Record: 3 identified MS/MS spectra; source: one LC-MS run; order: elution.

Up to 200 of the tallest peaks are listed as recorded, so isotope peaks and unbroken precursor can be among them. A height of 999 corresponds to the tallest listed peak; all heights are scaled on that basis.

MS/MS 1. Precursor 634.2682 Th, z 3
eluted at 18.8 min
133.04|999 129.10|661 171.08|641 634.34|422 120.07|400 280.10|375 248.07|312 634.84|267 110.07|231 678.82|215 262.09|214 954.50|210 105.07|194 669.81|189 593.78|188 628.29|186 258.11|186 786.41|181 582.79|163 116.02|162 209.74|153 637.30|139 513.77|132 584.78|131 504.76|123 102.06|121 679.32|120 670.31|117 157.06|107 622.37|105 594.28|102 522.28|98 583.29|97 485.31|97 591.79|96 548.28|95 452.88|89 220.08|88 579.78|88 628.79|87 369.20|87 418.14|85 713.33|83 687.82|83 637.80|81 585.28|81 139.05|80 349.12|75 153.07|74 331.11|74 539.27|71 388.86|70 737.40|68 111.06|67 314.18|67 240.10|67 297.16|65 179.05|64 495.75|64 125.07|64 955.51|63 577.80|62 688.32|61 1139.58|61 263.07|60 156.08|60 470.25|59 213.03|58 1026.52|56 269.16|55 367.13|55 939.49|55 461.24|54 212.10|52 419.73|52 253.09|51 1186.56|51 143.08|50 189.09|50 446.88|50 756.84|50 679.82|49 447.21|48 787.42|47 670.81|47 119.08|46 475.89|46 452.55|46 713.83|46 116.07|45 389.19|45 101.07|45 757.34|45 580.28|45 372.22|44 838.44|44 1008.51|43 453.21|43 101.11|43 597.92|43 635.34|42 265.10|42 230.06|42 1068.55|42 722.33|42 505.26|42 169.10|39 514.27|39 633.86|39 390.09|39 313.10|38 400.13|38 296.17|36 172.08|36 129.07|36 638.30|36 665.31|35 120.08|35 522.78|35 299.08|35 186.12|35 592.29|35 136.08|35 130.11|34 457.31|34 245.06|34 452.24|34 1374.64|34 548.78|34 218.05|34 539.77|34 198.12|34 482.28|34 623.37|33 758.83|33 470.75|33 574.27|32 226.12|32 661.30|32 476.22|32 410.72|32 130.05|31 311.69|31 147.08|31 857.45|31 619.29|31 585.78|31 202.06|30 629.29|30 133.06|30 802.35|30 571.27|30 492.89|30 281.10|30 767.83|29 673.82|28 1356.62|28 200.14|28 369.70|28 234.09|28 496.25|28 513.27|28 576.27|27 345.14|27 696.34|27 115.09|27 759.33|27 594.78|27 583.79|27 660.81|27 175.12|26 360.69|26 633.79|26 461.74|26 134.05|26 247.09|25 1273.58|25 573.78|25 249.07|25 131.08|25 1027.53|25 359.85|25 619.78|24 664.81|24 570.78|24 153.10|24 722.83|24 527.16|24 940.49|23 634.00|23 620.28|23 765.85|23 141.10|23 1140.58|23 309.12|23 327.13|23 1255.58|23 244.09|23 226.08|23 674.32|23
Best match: KGSVIHN[Deamidated]TTSC[Carbamidomethyl]STC[Carbamidomethyl]SC[Carbamidomethyl]T
Confidence: high, 99%
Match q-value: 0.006
Matched peaks:
120.07 → y1
280.10 → y2
367.13 → y3
527.16 → y4
186.12 → b2
372.22 → b4
485.31 → b5
622.37 → b6
311.69 → b6^2
737.40 → b7
369.20 → b7^2
838.44 → b8
419.73 → b8^2
939.49 → b9
470.25 → b9^2
1026.52 → b10
513.77 → b10^2
1186.56 → b11
593.78 → b11^2
1273.58 → b12
637.30 → b12^2
1374.64 → b13
687.82 → b13^2
767.83 → b14^2
102.06 → y1-H2O
262.09 → y2-H2O
349.12 → y3-H2O
169.10 → b2-NH3
360.69 → b7-NH3^2
410.72 → b8-H2O^2
461.24 → b9-H2O^2
1008.51 → b10-H2O
504.76 → b10-H2O^2
584.78 → b11-H2O^2
1255.58 → b12-H2O
628.29 → b12-H2O^2
1356.62 → b13-H2O
678.82 → b13-H2O^2
758.83 → b14-H2O^2
802.35 → b15-H2O^2
101.11 → a1
457.31 → a5
110.07 → immonium H
133.04 → immonium C(cam)
134.05 → immonium C(cam) iso1
281.10 → y2 iso1
369.70 → b7^2 iso1
470.75 → b9^2 iso1
505.26 → b10-H2O^2 iso1
514.27 → b10^2 iso1
585.28 → b11-H2O^2 iso1
585.78 → b11-H2O^2 iso2
594.28 → b11^2 iso1
594.78 → b11^2 iso2
623.37 → b6 iso1
628.79 → b12-H2O^2 iso1
629.29 → b12-H2O^2 iso2
637.80 → b12^2 iso1
638.30 → b12^2 iso2
679.32 → b13-H2O^2 iso1
679.82 → b13-H2O^2 iso2
688.32 → b13^2 iso1
759.33 → b14-H2O^2 iso1
940.49 → b9 iso1
1027.53 → b10 iso1

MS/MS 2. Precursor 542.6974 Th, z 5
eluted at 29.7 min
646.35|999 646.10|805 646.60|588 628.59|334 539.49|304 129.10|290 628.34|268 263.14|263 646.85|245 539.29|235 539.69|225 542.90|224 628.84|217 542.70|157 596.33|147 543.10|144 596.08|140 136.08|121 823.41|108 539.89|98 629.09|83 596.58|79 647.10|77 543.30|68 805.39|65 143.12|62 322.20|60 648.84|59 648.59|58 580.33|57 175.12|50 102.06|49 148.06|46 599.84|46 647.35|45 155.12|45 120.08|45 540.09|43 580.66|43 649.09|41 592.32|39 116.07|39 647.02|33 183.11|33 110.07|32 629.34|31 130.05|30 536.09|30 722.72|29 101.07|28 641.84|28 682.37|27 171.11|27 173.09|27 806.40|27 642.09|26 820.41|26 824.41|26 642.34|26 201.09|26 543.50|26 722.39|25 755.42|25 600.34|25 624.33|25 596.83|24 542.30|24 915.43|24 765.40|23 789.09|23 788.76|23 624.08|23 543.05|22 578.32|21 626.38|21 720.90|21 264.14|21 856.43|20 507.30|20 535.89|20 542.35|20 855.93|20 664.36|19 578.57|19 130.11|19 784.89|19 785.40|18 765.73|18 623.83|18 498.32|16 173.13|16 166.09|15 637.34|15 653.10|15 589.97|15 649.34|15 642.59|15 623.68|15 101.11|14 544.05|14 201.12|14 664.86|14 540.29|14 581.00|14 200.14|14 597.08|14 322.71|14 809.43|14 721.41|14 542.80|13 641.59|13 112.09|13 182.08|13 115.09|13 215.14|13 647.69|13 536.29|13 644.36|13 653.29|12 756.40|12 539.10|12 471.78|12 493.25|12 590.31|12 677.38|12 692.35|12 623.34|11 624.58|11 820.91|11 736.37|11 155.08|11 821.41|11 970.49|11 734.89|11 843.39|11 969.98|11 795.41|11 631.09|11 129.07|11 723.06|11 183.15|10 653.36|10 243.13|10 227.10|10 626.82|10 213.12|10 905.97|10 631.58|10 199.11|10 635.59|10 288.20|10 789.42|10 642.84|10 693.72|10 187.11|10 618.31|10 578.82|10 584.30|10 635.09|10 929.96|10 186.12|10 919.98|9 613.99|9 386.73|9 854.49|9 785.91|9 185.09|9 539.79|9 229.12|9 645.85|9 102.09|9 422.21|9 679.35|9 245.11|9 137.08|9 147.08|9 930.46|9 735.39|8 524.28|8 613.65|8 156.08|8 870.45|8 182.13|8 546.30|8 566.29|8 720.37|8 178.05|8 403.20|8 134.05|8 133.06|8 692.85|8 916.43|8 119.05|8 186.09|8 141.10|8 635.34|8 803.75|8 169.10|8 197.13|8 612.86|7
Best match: KAEAQSRAEAARIEGQAAVEQARLR
Confidence: fairly high, 90%
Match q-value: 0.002; Protein's organism: Macrostomum lignano
Matched peaks:
175.12 → y1
288.20 → y2
322.20 → y5^2
215.14 → y5^3
386.73 → y6^2
471.78 → y8^2
507.30 → y9^2
599.84 → y11^2
664.36 → y12^2
720.90 → y13^2
580.33 → y16^3
623.34 → y17^3
647.02 → y18^3
200.14 → b2
635.34 → b12^2
756.40 → b14^2
566.29 → b16^3
589.97 → b17^3
919.98 → b18^2
613.65 → b18^3
498.32 → y4-NH3
626.38 → y5-NH3
755.42 → y6-NH3
854.49 → y7-NH3
182.13 → b2-H2O
183.11 → b2-NH3
626.82 → b12-NH3^2
101.11 → a1
539.10 → precursor-H2O^5
539.29 → precursor-NH3^5
542.70 → precursor^5
101.07 → immonium Q
102.06 → immonium E
112.09 → immonium R-NH3
322.71 → y5^2 iso1
539.49 → precursor-NH3^5 iso1
539.69 → precursor-NH3^5 iso2
539.89 → precursor-NH3^5 iso3
542.90 → precursor^5 iso1
543.10 → precursor^5 iso2
543.30 → precursor^5 iso3
580.66 → y16^3 iso1
581.00 → y16^3 iso2
590.31 → b17^3 iso1
600.34 → y11^2 iso1
613.99 → b18^3 iso1
623.68 → y17^3 iso1
647.35 → y18^3 iso1
647.69 → y18^3 iso2
664.86 → y12^2 iso1
721.41 → y13^2 iso1

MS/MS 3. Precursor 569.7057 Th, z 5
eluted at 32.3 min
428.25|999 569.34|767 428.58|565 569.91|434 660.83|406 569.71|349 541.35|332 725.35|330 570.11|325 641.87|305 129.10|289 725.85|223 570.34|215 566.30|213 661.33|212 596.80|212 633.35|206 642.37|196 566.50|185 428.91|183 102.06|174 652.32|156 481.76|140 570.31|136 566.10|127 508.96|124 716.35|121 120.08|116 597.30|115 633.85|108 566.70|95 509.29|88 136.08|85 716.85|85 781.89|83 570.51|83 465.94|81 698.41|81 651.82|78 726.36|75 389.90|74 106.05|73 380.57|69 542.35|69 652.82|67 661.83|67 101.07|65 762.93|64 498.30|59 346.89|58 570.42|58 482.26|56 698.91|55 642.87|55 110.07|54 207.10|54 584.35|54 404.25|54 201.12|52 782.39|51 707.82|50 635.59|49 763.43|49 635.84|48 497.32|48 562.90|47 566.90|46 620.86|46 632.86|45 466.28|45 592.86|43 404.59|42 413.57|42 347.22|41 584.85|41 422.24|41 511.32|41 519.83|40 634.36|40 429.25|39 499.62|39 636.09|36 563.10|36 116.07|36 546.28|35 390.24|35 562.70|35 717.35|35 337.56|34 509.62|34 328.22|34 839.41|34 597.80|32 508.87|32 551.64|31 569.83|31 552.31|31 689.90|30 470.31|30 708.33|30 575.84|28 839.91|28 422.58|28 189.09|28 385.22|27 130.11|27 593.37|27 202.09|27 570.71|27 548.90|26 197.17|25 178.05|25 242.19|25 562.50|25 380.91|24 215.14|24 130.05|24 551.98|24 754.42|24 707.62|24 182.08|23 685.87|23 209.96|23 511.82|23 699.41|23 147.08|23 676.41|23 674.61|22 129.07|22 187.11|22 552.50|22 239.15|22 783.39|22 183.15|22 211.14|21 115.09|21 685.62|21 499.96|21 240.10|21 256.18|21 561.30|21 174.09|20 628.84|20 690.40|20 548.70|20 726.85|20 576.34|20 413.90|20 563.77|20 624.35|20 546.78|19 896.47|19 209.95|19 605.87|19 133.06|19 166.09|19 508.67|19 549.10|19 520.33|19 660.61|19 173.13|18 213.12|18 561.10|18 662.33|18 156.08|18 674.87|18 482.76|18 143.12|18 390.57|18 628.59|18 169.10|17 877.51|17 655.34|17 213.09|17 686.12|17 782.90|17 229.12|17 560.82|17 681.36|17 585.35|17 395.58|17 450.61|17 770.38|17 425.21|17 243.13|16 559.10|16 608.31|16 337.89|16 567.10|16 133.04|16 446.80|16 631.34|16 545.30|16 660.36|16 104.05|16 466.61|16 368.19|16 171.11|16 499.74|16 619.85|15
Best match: TRRIRLLEEDLEQTESRRQEVTS
Confidence: fairly high, 90%
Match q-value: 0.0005
Matched peaks:
106.05 → y1
207.10 → y2
481.76 → y8^2
546.28 → y9^2
596.80 → y10^2
660.83 → y11^2
725.35 → y12^2
781.89 → y13^2
839.41 → y14^2
519.83 → b8^2
346.89 → b8^3
584.35 → b9^2
389.90 → b9^3
641.87 → b10^2
428.25 → b10^3
698.41 → b11^2
465.94 → b11^3
762.93 → b12^2
508.96 → b12^3
551.64 → b13^3
189.09 → y2-H2O
651.82 → y11-H2O^2
652.32 → y11-NH3^2
716.35 → y12-H2O^2
446.80 → b7-NH3^2
511.32 → b8-NH3^2
575.84 → b9-NH3^2
632.86 → b10-H2O^2
633.35 → b10-NH3^2
689.90 → b11-NH3^2
754.42 → b12-NH3^2
566.10 → precursor-H2O^5
566.30 → precursor-NH3^5
569.71 → precursor^5
173.13 → int. VT-CO
201.12 → int. VT
215.14 → int. LE-CO
229.12 → int. DL
243.13 → int. LE
101.07 → immonium Q
102.06 → immonium E
347.22 → b8^3 iso1
390.24 → b9^3 iso1
390.57 → b9^3 iso2
428.58 → b10^3 iso1
428.91 → b10^3 iso2
429.25 → b10^3 iso3
466.28 → b11^3 iso1
466.61 → b11^3 iso2
482.26 → y8^2 iso1
482.76 → y8^2 iso2
509.29 → b12^3 iso1
509.62 → b12^3 iso2
511.82 → b8-NH3^2 iso1
520.33 → b8^2 iso1
546.78 → y9^2 iso1
551.98 → b13^3 iso1
552.31 → b13^3 iso2
566.50 → precursor-NH3^5 iso1
566.70 → precursor-NH3^5 iso2
566.90 → precursor-NH3^5 iso3
569.91 → precursor^5 iso1
570.11 → precursor^5 iso2
570.31 → precursor^5 iso3
576.34 → b9-NH3^2 iso1
584.85 → b9^2 iso1
585.35 → b9^2 iso2
597.30 → y10^2 iso1
597.80 → y10^2 iso2
633.85 → b10-NH3^2 iso1
634.36 → b10-NH3^2 iso2
642.37 → b10^2 iso1
642.87 → b10^2 iso2
652.82 → y11-NH3^2 iso1
661.33 → y11^2 iso1
661.83 → y11^2 iso2
662.33 → y11^2 iso3
690.40 → b11-NH3^2 iso1
698.91 → b11^2 iso1
699.41 → b11^2 iso2
716.85 → y12-H2O^2 iso1
717.35 → y12-H2O^2 iso2
725.85 → y12^2 iso1
726.36 → y12^2 iso2
726.85 → y12^2 iso3
763.43 → b12^2 iso1
782.39 → y13^2 iso1
782.90 → y13^2 iso2
783.39 → y13^2 iso3
839.91 → y14^2 iso1

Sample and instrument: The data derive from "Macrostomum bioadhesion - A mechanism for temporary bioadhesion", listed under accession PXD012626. The origin of the sample is Macrostomum lignano. Conditions of this sample: strain: DV1; material: tail tissue; extract: deglycosylated. Digested with Lys-N. Mass spectrometer Q Exactive, fragmentation HCD.